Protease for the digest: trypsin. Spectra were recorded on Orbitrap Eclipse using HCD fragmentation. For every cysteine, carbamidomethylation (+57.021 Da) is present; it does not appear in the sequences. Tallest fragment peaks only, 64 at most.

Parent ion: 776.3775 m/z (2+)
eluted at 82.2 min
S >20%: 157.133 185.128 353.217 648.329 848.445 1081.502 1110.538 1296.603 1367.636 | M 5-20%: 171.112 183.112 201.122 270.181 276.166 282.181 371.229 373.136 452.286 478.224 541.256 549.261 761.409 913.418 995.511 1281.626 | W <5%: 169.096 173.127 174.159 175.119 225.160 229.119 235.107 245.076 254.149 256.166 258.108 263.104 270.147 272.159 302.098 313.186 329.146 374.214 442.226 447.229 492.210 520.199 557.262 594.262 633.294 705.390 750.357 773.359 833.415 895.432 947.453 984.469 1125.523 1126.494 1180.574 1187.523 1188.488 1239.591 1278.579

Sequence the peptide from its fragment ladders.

Precursor record: m/z 776.3775 | charge 2+ | neutral mass 1550.740 Da.

In the y series, reading runs from the C-terminus and begins at water plus a proton (19.018):
y1 175.119: +156.101 = R
y2 276.166: +101.047 = T
y4 478.224: +202.058 = a gap that fits A + M, or D + S (order open)
y5 549.261: +71.037 = A
y6 648.329: +99.068 = V
y7 761.409: +113.080 = L/I
y8 848.445: +87.036 = S
y9 995.511: +147.066 = F
y10 1110.538: +115.027 = D
y11 1239.591: +129.053 = E
y12 1296.603: +57.012 = G
y13 1367.636: +71.033 = A
Delta mass, final y ion to intact peptide (MH+): 184.11 = a gap that fits A + L/I (order open)

We read the b series from the N-terminus, starting from a proton (1.007):
b2 185.128: +184.121 = a gap that fits A + L/I (order open)
b3 256.166: +71.038 = A
b4 313.186: +57.020 = G
b5 442.226: +129.040 = E

From these steps alone: [gap 184.121]AGEDFSLVA[gap 202.058]TR. I and L are not distinguished.

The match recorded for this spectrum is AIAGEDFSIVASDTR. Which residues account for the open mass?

184.121 = AI (calculated 184.121)
202.058 = SD (calculated 202.059)
Peptide mass: 1550.758 Da (calculated).

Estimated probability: 0.99
Fragment annotation: 157.133 a2, 171.112 int(VA), 173.127 int(SI-CO), 175.119 y1, 183.112 int(SI-H2O), 185.128 b2, 201.122 int(SI), 235.107 int(FS), 245.076 int(ED), 256.166 b3, 258.108 int(AGE), 263.104 int(DF), 276.166 y2, 302.098 int(GED), 313.186 b4, 371.229 int(SIVA), 373.136 int(AGED), 442.226 b5, 478.224 y4, 549.261 y5, 648.329 y6, 761.409 y7, 848.445 y8, 995.511 y9, 1110.538 y10, 1239.591 y11, 1296.603 y12, 1367.636 y13